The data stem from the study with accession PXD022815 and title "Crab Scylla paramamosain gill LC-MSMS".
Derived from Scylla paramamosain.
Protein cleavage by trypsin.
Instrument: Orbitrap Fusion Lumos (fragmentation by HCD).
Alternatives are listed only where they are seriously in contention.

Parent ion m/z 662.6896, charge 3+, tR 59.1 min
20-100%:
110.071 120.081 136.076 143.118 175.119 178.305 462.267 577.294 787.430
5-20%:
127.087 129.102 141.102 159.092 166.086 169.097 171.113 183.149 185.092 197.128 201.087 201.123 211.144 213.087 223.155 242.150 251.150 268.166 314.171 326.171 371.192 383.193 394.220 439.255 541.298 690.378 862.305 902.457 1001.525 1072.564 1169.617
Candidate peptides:
  GIAELGIYPAVDPLDSISR: confident
Precursor mass error: +0.0 ppm; Share of listed intensity explained: 73%; Bond coverage: 13 of 18; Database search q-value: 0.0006; Protein match: ATP synthase subunit beta (O3P69_008867, A0AAW0TPS3)
Fragment annotation:
m/z 175.12: y1 +R
m/z 462.27: y4 +SIS
m/z 577.29: y5 +D
m/z 690.38: y6 +L
m/z 787.43: y7 +P
m/z 394.22: y7++
m/z 902.46: y8 +D
m/z 1001.53: y9 +V
m/z 1072.56: y10 +A
m/z 1169.62: y11 +P
m/z 171.11: b2 +GI
m/z 242.15: b3 +A
m/z 371.19: b4 +E
m/z 541.30: b6 +LG
m/z 143.12: a2
m/z 141.10: internal PA-CO
m/z 169.10: internal PA
m/z 183.15: internal PL-CO
m/z 185.09: internal DP-CO
m/z 201.09: internal AE
m/z 201.12: internal SI
m/z 211.14: internal PL
m/z 213.09: internal DP
m/z 268.17: internal PAV
m/z 314.17: internal IAE
m/z 326.17: internal DPL
m/z 383.19: internal PAVD
m/z 136.08: Y immonium